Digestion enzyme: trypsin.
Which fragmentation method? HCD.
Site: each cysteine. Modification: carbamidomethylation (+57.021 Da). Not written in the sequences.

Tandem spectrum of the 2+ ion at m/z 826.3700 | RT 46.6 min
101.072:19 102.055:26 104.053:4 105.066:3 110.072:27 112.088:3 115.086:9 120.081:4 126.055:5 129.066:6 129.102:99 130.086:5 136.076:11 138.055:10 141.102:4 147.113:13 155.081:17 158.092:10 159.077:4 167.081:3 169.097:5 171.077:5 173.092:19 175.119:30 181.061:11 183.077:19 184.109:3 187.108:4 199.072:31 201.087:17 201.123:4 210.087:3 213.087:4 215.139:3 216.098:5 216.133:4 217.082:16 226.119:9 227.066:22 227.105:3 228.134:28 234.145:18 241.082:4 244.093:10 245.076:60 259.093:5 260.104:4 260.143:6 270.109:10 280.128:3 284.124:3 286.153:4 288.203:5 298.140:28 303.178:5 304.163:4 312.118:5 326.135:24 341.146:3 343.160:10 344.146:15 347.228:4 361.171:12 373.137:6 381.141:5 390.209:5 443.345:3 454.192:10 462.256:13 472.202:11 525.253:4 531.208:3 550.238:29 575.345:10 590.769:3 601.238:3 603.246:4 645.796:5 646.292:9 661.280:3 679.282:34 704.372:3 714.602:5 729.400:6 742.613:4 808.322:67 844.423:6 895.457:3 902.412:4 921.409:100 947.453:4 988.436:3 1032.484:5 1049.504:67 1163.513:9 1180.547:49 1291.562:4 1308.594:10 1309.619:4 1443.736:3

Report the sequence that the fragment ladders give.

The precursor ion (m/z 826.3700, charge 2+) has a neutral mass of 1650.725 Da.

Start at 19.018 (water plus a proton) and follow the y series from the C-terminus:
y1 175.119: +156.101 = R
y2 303.178: +128.059 = Q
y3 390.209: +87.031 = S
y4 550.238: +160.029 = C(+57.02)
y5 679.282: +129.044 = E
y6 808.322: +129.040 = E
y7 921.409: +113.087 = L/I
y8 1049.504: +128.095 = K
y9 1180.547: +131.043 = M
y10 1308.594: +128.047 = Q
From: last y ion; to: whole peptide (MH+); difference: 343.14 = an unread stretch

For the b series, read from the N-terminus and start from a proton (1.007):
b2 245.076: +244.069 = a mass that would fit D + E, or M(+15.99) + P
b3 344.146: +99.070 = V
b4 472.202: +128.056 = Q
b5 603.246: +131.044 = M
b7 844.423: +241.177 = a mass that would fit K + L/I

The steps fix (244.069 Da)VQMKLEECSQR, where a mass stands for residues that they leave open. Leu and Ile weigh the same, so both are written L.

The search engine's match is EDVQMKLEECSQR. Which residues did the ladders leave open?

ED accounts for the 244.069 gap (calc. 244.070).
The peptide's calculated mass is 1650.734 Da.

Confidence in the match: very likely
Assignments:
y7: 921.41
y8: 1049.50
y6: 808.32
b2: 245.08
y9: 1180.55
y5: 679.28
y1: 175.12
y4: 550.24
internal-VQ: 228.13
a1: 102.06
b3-H2O: 326.14
b2-H2O: 227.07
immonium Q: 101.07
a2: 217.08
b3: 344.15
b4: 472.20
y1-NH3: 158.09
b4-H2O: 454.19
y10: 1308.59
internal-DVQ: 343.16
y9-NH3: 1163.51
y10-NH3 2+: 646.29
internal-MK: 260.14
b7: 844.42
internal-SQ: 216.10
y10-H2O 2+: 645.80
y2: 303.18
y8-NH3: 1032.48
y3: 390.21
internal-EE: 259.09
y8 2+: 525.25
y10-NH3: 1291.56
internal-QM: 260.10
b5: 603.25
immonium M: 104.05
internal-EE-H2O: 241.08
y2-NH3: 286.15
y9 2+: 590.77
y5-H2O: 661.28
immonium R-NH3: 112.09